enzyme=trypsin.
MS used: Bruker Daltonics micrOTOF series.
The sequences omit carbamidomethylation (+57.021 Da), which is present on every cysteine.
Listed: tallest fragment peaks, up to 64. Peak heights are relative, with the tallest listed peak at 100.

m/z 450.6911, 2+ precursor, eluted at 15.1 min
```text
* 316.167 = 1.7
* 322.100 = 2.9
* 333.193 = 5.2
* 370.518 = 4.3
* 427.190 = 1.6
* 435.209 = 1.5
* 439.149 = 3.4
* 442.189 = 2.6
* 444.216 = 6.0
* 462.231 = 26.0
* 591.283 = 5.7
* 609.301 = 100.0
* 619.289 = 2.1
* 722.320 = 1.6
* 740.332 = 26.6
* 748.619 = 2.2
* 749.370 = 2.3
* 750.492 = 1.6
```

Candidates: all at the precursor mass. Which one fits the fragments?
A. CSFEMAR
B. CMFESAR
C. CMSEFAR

Pick B, CMFESAR.

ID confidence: 99%
Marked peaks: y5 = 609.301, y6 = 740.332, y4 = 462.231, y4-H2O = 444.216, y5-H2O = 591.283, y3 = 333.193, b3 = 439.149, y3-NH3 = 316.167, y6-H2O = 722.320